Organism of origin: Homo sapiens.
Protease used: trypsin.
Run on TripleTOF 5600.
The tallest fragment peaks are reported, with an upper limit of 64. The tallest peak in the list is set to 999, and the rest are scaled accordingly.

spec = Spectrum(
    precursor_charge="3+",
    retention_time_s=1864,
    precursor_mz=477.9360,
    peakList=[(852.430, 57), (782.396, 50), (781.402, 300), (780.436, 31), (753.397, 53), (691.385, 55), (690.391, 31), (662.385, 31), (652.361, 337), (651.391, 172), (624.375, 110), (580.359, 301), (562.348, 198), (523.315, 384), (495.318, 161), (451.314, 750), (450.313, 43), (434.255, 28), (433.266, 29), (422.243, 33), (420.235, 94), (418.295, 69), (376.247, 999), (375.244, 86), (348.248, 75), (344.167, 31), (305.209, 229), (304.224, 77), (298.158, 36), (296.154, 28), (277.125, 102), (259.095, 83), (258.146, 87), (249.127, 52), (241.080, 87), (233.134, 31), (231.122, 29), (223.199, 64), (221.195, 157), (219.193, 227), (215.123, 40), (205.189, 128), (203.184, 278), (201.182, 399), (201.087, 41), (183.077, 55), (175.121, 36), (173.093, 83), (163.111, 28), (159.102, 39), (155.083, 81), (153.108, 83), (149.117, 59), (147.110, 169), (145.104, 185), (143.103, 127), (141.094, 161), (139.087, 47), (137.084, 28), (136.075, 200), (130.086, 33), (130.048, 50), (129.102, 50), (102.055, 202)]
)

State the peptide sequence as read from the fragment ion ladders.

Given a precursor m/z of 477.9360 and a charge of 3+, the neutral mass equals 1430.786 Da.

y ladder from the C-terminus, baseline water + proton = 19.018:
y1 451.314: +432.296 = K(+304.21)
y2 580.359: +129.045 = E
y3 651.391: +71.032 = A
y4 780.436: +129.045 = E
How far from the last y ion to MH+? 651.36 = an unresolved gap

b ladder (N-terminus first), start = proton (1.007):
b1 376.247: +375.240 = A with the terminal +304.21
b2 523.315: +147.068 = F
b3 652.361: +129.046 = E
b4 781.402: +129.041 = E
b5 852.430: +71.028 = A
What is left from the last b ion to MH+ less water: 561.35 = tentatively E + K(+304.21), order unknown

The matched peptide is (itraq8)-AFEEAEK(itraq8), calculated mass 1430.787 Da.

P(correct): 0.99
Fragment matches:
mz,ion
376.247,b1
451.314,y1
523.315,b2
652.361,b3
580.359,y2
781.402,b4
305.209,cleaved tag
102.055,immonium E
562.348,y2-H2O
651.391,y3
495.318,a2
624.375,a3
348.248,a1
852.430,b5
183.077,int. EA-H2O
201.087,int. EA
780.436,y4